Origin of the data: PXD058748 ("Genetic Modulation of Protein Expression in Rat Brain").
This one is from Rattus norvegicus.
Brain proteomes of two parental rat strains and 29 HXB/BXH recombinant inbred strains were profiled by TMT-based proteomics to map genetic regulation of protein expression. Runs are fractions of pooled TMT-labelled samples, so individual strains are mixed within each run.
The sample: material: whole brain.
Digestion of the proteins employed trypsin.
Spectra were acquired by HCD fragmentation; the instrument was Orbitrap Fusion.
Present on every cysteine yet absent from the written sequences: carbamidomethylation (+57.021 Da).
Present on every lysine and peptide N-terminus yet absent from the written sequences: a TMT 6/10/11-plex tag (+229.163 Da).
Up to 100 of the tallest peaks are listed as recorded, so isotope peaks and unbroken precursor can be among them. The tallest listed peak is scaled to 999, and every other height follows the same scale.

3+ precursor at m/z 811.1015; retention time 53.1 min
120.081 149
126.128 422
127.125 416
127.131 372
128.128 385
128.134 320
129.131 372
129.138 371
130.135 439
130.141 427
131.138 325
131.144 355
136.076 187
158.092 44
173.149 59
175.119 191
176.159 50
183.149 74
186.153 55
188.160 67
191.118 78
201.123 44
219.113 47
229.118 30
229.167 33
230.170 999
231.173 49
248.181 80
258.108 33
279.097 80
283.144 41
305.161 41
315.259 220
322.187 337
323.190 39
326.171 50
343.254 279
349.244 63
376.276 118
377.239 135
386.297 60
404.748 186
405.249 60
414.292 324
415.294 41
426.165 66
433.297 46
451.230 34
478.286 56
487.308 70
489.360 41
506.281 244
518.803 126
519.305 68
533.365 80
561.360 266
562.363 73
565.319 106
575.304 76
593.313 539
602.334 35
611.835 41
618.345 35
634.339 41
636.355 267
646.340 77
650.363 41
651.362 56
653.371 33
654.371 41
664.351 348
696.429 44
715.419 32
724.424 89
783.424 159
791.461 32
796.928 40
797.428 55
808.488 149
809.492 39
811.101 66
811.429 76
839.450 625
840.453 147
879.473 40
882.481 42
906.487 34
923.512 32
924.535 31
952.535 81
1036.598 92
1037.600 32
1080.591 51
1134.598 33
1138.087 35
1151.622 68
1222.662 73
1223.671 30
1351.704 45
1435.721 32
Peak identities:
* 175.119 = y1+
* 322.187 = y2+
* 451.230 = y3+
* 808.488 = y4+
* 404.748 = y4++
* 923.512 = y5+
* 1036.598 = y6+
* 518.803 = y6++
* 1151.622 = y7+
* 1222.662 = y8+
* 611.835 = y8++
* 1351.704 = y9+
* 796.928 = y11++
* 343.254 = b1+
* 414.292 = b2+
* 561.360 = b3+
* 724.424 = b4+
* 839.450 = b5+
* 952.535 = b6+
* 1080.591 = b7+
* 158.092 = y1-NH3+
* 305.161 = y2-NH3+
* 791.461 = y4-NH3+
* 906.487 = y5-NH3+
* 1134.598 = y7-NH3+
* 315.259 = a1+
* 386.297 = a2+
* 533.365 = a3+
* 696.429 = a4+
* 924.535 = a6+
* 811.101 = parent+++
* 191.118 = int AF-CO
* 201.123 = int DL-CO
* 219.113 = int AF
* 229.118 = int DL
* 258.108 = int QE
* 279.097 = int YD
* 426.165 = int FYD
* 487.308 = int KE
* 602.334 = int DKE
* 715.419 = int LDKE
* 120.081 = imm F
* 136.076 = imm Y
* 230.170 = cleaved tag
* 126.128 = reporter ion
* 127.125 = reporter ion
* 127.131 = reporter ion
* 128.128 = reporter ion
* 128.134 = reporter ion
* 129.131 = reporter ion
* 129.138 = reporter ion
* 130.135 = reporter ion
* 130.141 = reporter ion
* 131.138 = reporter ion
* 131.144 = reporter ion
* 231.173 = cleaved tag isotope
* 323.190 = y2+ isotope
* 405.249 = y4++ isotope
* 415.294 = b2+ isotope
* 519.305 = y6++ isotope
* 562.363 = b3+ isotope
* 797.428 = y11++ isotope
* 809.492 = y4+ isotope
* 811.429 = parent+++ isotope
* 840.453 = b5+ isotope
* 1037.600 = y6+ isotope
* 1223.671 = y8+ isotope
Leading candidate: LAFYDLQEADLDKEFR
Posterior probability: 99%
Modifications: only the fixed ones | Formula: C106[13C]8H173N23[15N]2O33 | Calculated monoisotopic mass: 2430.2837 Da | Mass error: -0.4 ppm | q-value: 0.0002 | Precursor neutral mass: 2430.283 Da | Stretches of unproven order: none